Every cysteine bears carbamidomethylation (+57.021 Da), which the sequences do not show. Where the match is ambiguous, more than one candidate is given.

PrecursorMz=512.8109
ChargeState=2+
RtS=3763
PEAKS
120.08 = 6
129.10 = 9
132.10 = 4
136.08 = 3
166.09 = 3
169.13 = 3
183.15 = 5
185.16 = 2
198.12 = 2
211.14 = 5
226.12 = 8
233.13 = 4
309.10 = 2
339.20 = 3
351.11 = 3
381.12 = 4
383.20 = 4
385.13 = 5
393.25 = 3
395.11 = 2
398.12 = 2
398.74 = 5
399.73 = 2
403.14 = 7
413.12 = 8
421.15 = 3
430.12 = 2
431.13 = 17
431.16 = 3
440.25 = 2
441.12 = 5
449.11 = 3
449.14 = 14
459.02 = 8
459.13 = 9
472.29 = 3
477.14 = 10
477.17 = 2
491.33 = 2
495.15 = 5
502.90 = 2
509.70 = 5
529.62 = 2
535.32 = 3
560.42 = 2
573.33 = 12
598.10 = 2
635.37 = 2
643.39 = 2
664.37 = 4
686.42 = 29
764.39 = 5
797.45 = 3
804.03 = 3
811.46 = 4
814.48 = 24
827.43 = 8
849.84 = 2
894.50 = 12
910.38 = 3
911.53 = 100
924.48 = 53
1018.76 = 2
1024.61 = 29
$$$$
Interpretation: LPQLTSPRL (99%)
Elemental formula: C46H81N13O13
Mass error: -0.4 ppm
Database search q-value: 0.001
Protein: Cullin-associated NEDD8-dissociated protein 1 (CAND1, Q86VP6)
Protein positions: 181-189
Labelled peaks: 132.10 [y1], 472.29 [y4], 573.33 [y5], 686.42 [y6], 814.48 [y7], 911.53 [y8], 211.14 [b2], 339.20 [b3], 797.45 [y7-NH3], 398.74 [y7-H2O++], 894.50 [y8-NH3], 535.32 [b5-H2O], 183.15 [a2], 1024.61 [parent], 198.12 [internal PQ-CO], 226.12 [internal PQ]

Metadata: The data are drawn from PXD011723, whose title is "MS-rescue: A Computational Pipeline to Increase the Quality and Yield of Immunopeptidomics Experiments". Source organism: Homo sapiens. No digest: the peptides were measured without adding a protease. Measurements were performed with Orbitrap Fusion Lumos as the instrument.